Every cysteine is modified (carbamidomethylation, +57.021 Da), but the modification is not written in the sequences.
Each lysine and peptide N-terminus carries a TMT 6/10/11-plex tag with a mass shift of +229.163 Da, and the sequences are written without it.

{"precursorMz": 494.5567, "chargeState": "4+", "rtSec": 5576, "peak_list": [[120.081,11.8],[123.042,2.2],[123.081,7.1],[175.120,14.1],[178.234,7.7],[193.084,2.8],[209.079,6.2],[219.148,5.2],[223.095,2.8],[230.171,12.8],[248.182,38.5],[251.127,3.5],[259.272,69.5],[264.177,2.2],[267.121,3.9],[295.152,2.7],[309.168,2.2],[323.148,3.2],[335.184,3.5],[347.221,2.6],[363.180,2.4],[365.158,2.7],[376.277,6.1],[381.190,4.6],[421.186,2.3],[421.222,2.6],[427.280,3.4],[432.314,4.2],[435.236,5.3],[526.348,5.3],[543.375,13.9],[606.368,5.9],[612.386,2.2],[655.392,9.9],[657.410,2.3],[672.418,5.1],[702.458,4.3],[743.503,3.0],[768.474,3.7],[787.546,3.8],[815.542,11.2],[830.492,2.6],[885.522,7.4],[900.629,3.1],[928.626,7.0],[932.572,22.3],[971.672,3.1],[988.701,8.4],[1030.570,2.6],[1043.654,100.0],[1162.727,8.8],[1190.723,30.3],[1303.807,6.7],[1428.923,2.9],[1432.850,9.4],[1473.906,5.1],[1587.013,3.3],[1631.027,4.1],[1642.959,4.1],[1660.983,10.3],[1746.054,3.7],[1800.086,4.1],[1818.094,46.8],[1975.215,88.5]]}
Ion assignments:
m/z 175.120: y(1)
m/z 543.375: y(4)
m/z 672.418: y(5)
m/z 932.572: y(7)
m/z 1631.027: y(11)
m/z 702.458: b(2)
m/z 815.542: b(3)
m/z 928.626: b(4)
m/z 1043.654: b(5)
m/z 1190.723: b(6)
m/z 1303.807: b(7)
m/z 1432.850: b(8)
m/z 427.280: y(3)-17
m/z 526.348: y(4)-17
m/z 655.392: y(5)-17
m/z 768.474: y(6)-17
m/z 1030.570: y(8)-17
m/z 787.546: a(3)
m/z 900.629: a(4)
m/z 1162.727: a(6)
m/z 1975.215: parent
m/z 120.081: F immonium
m/z 230.171: tag ion
Proposed peptide: DKLLDFIEVLRR (confidence 99%)
Formula: C85[13C]8H157N21[15N]2O23; Calculated monoisotopic mass: 1974.2032 Da; Intensity explained: 55%; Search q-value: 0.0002; Source protein: Uncharacterized metallophosphoesterase-like protein YydB (yydB, Q45600); Residues: 25-36; Species: Bacillus subtilis; Observed mass: 1974.198 Da; Residues the ladder does not order: V9-R11

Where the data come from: Species sampled: Bacillus subtilis PY79. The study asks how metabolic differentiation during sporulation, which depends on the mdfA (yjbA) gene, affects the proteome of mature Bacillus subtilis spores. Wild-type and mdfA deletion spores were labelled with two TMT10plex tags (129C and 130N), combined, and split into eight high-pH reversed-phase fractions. Sample conditions: strain: PY79; material: mature spores; extract: high pH reversed-phase peptide fraction; fraction: 8. The proteins had been digested by trypsin. For these measurements the instrument was Orbitrap Fusion.